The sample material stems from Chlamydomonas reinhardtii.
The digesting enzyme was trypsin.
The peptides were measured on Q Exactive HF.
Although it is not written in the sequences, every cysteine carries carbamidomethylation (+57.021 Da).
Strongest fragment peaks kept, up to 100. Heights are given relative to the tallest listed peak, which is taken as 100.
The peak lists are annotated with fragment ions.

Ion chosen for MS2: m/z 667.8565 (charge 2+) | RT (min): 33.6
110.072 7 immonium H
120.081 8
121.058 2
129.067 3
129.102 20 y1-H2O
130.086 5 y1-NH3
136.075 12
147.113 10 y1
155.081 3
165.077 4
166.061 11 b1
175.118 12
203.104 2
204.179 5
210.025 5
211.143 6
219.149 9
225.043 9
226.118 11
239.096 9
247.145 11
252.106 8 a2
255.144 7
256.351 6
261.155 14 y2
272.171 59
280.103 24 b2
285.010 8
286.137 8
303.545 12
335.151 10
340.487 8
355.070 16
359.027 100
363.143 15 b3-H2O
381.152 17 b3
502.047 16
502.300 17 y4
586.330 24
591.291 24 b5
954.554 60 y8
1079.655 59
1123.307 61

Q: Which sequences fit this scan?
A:
  (fo)-HNTPLLEQLNK, 90%

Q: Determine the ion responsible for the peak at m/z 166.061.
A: m/z 166.061 is assigned as b1, that is, the first residue (H), charge 1+.

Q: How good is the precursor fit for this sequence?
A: By calculation the m/z is 667.8568, which means an error of -0.4 ppm.

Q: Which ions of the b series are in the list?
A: b1, b2, b3 and b5.

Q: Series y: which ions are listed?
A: y1, y2, y4 and y8.